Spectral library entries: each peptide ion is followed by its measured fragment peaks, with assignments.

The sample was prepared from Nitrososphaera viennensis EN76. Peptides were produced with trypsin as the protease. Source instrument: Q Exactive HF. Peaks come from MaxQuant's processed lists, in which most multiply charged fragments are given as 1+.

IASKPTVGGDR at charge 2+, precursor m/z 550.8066
<peaks>
84.081, 48 (imm. K-17)
86.097, 309 (imm. L/I)
100.348, 13
112.087, 16 (imm. R-17)
129.102, 389
147.113, 18
157.133, 78 (a2)
158.964, 163
171.112, 17
175.119, 53 (y1)
185.128, 74 (b2)
198.123, 65 (internal SK-18)
201.087, 14
210.736, 40
215.139, 119
216.134, 267 (internal SK)
243.133, 114
255.586, 13
269.161, 17 (internal ASK-18)
272.160, 20 (b3)
287.170, 36 (internal ASK)
303.876, 17
305.949, 19
306.932, 100
314.171, 88
323.958, 15
324.942, 67
328.915, 15
371.655, 14
404.189, 22 (y4)
420.867, 19
432.954, 14
436.797, 19
437.828, 19
439.821, 26
449.740, 20 (y9-18(2+))
454.810, 26
454.839, 46
457.833, 26
461.701, 25
493.702, 46
503.257, 17 (y5)
512.809, 36
530.821, 14
533.808, 37
534.966, 21
542.300, 15
566.291, 20
568.817, 14
584.303, 291
604.305, 19 (y6)
639.473, 13
655.957, 13
663.674, 13
683.353, 34 (y7-18)
684.334, 14 (y7-17)
701.357, 1000 (y7)
754.407, 129
829.451, 87 (y8)
883.449, 62
916.482, 186 (y9)
987.525, 120 (y10)
1035.412, 54
1100.607, 337 (precursor)
</peaks>
Confidence in the match: secure, 99%

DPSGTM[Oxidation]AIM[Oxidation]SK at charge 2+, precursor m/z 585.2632
<peaks>
84.081, 245 (imm. K-17)
86.097, 643 (imm. L/I)
110.071, 117
129.102, 431 (y1-18)
130.086, 111 (y1-17)
136.075, 54
143.118, 542
147.113, 202 (y1)
158.964, 600
167.081, 81
171.113, 318
180.102, 75
185.092, 386 (a2)
186.124, 79
186.896, 57
204.134, 298
213.087, 192 (b2)
234.145, 104 (y2)
239.175, 80
249.160, 76
261.126, 98
277.154, 60
280.882, 147
282.108, 81 (b3-18)
284.196, 319
300.119, 152 (b3)
305.182, 79
362.203, 152
381.180, 156 (y3)
394.686, 55
452.833, 73
470.218, 63 (y9-18(2+))
486.744, 56
494.264, 69 (y4)
504.292, 109
510.708, 66
540.296, 104
546.286, 222
565.299, 111 (y5)
603.309, 849
625.311, 96
648.338, 59 (y6-64)
712.334, 75 (y6)
722.359, 87
740.368, 988
806.406, 234 (y8-64)
823.403, 405
856.450, 79
870.404, 169 (y8)
875.428, 139
887.402, 406
893.437, 170 (y9-64)
936.489, 438
957.434, 114 (y9)
960.490, 63
990.490, 87 (y10-64)
1000.487, 519
1054.484, 410 (y10)
1088.583, 112
1106.595, 963
1134.568, 194
1150.497, 170
1152.583, 118
1170.593, 1000
</peaks>
Confidence in the match: secure, 99%

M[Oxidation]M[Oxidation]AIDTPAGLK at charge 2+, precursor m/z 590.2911
<peaks>
84.045, 43
84.081, 170 (imm. K-17)
86.097, 367 (imm. L/I)
101.071, 71
112.087, 54
129.102, 238 (y1-18)
130.086, 76 (y1-17)
136.076, 44
139.086, 64
147.113, 282 (y1)
150.055, 107
157.133, 48 (internal AI-28)
158.964, 206
167.082, 115
175.119, 128
181.097, 60
185.128, 61 (internal AI)
186.087, 98
193.061, 300
198.123, 53
203.085, 387
209.932, 61
209.944, 61
210.122, 63
214.053, 303
231.080, 301 (b2-64)
295.078, 502 (b2)
302.117, 341 (b3-64)
311.207, 47
317.217, 113 (y3)
339.203, 57 (internal PAGL)
348.105, 42 (b3-18)
366.115, 262 (b3)
387.200, 55
415.203, 76 (b4-64)
423.715, 44
443.738, 43
479.198, 54 (b4)
485.272, 43
485.308, 549 (y5)
489.767, 57
546.300, 48
549.781, 45
558.291, 182 (precursor-64(2+))
572.309, 43
586.356, 406 (y6)
683.363, 71
683.424, 184
701.382, 833 (y7)
812.439, 43
814.466, 825 (y8)
834.417, 448
864.428, 213
885.502, 1000 (y9)
968.538, 79 (y10-64)
978.523, 57
1007.508, 151
1023.544, 59
1034.553, 97
1051.580, 255
1116.582, 199
1135.603, 356
1162.545, 145
1542.746, 178
</peaks>
Confidence in the match: secure, 99%